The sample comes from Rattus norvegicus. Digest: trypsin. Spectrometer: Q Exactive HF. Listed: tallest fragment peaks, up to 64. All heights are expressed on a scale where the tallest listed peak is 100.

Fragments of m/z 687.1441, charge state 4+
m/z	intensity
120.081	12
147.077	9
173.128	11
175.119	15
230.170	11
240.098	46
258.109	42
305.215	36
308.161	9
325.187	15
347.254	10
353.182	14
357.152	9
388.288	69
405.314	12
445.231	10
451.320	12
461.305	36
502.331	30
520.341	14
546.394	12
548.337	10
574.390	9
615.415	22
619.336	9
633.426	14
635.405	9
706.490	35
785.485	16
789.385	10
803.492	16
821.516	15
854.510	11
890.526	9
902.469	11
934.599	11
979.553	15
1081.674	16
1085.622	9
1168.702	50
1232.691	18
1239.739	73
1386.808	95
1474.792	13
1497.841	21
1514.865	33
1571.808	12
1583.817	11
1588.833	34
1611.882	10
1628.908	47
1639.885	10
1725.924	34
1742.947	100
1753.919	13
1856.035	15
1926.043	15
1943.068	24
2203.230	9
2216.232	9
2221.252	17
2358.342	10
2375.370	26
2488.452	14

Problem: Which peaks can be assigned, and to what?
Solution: y1 175.119, y3 706.490, y4 821.516, y5 934.599, y6 1081.674, y7 1168.702, y8 1239.739, y9 1386.808, y10 1514.865, y11 1628.908, y12 1742.947, y13 1856.035, y14 1943.068, y15 2375.370, y16 2488.452, b2 258.109, b4 803.492, b5 890.526, y10-NH3 1497.841, y11-NH3 1611.882, y12-NH3 1725.924, y14-NH3 1926.043, y15-NH3 2358.342, b2-H2O 240.098, b3-H2O 353.182, b4-H2O 785.485, internal-NNQ 357.152, internal-K(tmtpro)S-H2O 502.331, internal-K(tmtpro)S 520.341, internal-IK(tmtpro) 546.394, internal-DK(tmtpro) 548.337, internal-IK(tmtpro)S-H2O 615.415, internal-IK(tmtpro)S 633.426, F immonium 120.081, whole tag 305.215

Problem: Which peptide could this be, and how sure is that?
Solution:
* EQIK(tmtpro)SLNNQFASFIDK(tmtpro)VR: 99%

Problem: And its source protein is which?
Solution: Keratin, type II cytoskeletal 1 (KRT1, P04264, Homo sapiens), residues 182 to 199.